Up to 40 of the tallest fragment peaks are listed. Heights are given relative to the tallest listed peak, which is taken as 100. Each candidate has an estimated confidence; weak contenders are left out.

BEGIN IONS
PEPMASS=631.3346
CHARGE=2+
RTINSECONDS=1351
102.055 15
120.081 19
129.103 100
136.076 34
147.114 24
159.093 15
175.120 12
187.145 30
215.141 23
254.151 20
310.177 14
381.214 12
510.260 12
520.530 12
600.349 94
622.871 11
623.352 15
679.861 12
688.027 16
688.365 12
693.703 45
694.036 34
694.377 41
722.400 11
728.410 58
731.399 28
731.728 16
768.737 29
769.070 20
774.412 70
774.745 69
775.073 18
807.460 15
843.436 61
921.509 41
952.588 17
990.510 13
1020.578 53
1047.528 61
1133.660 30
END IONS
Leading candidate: LTGFDGAPLTNR
Probability correct: 99%
Close rivals: none
Modifications: none | Formula: C55H88N16O18 | Monoisotopic mass: 1260.6463 Da | Matched intensity: 32% | Bond coverage: 6 of 11 | From protein: Cell wall binding repeat 2-containing protein (DEACI_0180, A0A8S0WKR9) | Location: 171-182 | Observed mass: 1260.655 Da | Order not fixed by the main ion series: L1-T2, G6-A7, P8-N11
Peak labels: immonium F = 120.081 | y1 = 175.120 | a2 = 187.145 | b2 = 215.141 | b3-H2O = 254.151 | y5 = 600.349 | y7 = 728.410 | y8 = 843.436 | y9 = 990.510 | y10 = 1047.528
Further peaks fit a co-eluting peptide: KLVNIAIEAYK (2+, m/z 631.38): y1 = 147.114 | y2 = 310.177 | y3 = 381.214 | y4 = 510.260 | y6 = 694.377 | y8 = 921.509 | b9 = 952.588 | y9 = 1020.578 | y10 = 1133.660

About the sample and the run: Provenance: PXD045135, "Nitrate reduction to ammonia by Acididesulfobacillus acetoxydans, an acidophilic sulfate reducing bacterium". The sample material stems from Acididesulfobacillus acetoxydans. Sample conditions: strain: DSM 29876; material: cells; medium: anoxic basal medium with glycerol and yeast extract; time: mid-exponential phase; treatment: sulfate as electron acceptor (20 mM sulfate). Proteins were subjected to digestion with trypsin. Recorded with HCD fragmentation (instrument: Orbitrap Exploris 480).